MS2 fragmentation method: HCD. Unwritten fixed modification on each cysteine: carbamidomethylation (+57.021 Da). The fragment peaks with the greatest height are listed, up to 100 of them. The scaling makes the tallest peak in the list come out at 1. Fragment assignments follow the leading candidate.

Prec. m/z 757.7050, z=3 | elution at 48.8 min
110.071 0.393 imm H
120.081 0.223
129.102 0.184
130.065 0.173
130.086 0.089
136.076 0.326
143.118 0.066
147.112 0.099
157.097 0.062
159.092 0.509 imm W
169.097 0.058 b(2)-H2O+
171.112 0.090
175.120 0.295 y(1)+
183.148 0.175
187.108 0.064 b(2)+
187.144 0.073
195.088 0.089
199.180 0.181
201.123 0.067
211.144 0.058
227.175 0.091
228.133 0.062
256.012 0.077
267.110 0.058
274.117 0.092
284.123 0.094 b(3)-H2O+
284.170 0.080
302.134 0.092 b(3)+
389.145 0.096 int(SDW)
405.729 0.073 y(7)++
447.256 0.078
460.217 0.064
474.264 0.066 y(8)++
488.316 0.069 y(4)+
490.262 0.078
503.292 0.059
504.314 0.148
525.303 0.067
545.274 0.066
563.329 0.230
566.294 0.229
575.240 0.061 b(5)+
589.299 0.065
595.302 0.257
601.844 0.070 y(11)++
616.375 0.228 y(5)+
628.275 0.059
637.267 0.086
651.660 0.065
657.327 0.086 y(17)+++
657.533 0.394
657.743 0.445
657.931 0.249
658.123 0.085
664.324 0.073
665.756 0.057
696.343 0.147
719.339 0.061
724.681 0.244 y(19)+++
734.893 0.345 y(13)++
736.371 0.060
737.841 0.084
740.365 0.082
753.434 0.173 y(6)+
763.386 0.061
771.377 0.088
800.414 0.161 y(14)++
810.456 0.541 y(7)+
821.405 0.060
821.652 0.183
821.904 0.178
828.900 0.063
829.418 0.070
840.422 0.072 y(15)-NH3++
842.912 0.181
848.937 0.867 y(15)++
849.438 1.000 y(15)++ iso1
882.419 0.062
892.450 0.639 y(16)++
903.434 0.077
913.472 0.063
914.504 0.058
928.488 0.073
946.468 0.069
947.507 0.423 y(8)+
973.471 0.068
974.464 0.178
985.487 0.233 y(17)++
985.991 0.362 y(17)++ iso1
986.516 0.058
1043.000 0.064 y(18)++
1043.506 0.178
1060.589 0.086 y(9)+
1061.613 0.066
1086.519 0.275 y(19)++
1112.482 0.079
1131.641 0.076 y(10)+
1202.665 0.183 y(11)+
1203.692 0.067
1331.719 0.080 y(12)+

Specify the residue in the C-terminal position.
Arginine, i.e. R.

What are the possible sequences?
  VSDWSPMHEAAIHGHQLSLR (0.99)